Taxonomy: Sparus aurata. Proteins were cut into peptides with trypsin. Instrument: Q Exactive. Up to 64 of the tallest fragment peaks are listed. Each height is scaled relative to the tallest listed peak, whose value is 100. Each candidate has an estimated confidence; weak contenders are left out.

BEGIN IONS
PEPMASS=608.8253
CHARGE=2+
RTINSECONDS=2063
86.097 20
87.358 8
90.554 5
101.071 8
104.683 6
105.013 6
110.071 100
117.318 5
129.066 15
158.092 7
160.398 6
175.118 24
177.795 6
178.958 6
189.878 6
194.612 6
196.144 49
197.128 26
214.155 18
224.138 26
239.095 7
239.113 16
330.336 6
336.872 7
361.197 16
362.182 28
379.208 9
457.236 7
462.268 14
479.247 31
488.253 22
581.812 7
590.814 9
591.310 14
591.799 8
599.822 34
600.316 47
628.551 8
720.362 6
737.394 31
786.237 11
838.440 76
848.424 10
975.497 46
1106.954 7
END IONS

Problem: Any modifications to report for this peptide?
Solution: No reportable modification.

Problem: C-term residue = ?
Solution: It is arginine (R).

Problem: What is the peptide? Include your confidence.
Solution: QIHTQFSSLR 0.99

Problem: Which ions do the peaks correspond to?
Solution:
86.097,imm L/I
101.071,a1
110.071,imm H
158.092,y1-NH3
175.118,y1
214.155,a2
224.138,b2-H2O
239.113,internal HT
361.197,b3-H2O
362.182,b3-NH3
379.208,b3
462.268,y4
479.247,y8-H2O++
488.253,y8++
599.822,p-H2O++
600.316,p-NH3++
720.362,y6-NH3
737.394,y6
838.440,y7
975.497,y8